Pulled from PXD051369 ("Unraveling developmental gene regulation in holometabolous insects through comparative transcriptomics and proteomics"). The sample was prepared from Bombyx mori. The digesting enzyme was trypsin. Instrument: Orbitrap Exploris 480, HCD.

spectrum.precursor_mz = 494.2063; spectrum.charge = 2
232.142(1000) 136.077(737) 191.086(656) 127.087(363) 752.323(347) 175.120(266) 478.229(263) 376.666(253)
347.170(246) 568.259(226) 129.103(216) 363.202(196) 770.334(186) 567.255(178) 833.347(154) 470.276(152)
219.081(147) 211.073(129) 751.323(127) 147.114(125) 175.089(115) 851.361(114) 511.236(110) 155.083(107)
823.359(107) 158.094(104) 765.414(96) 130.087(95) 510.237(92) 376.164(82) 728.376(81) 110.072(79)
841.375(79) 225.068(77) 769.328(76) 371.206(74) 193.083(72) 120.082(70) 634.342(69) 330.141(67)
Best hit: MSW[+15.9949]GYN[+0.9840]GR 98%
Calculated mass: 986.3916 Da
Precursor error: +6.5 ppm
Explained intensity: 46%
Bond coverage: 6 of 7
Peaks accounted for:
imm. Y: 136.08
y1-NH3: 158.09
y1: 175.12
a2: 191.09
b2: 219.08
y2: 232.14
y3-NH3: 330.14
y3: 347.17
y4: 510.24
y5: 567.26
y6: 769.33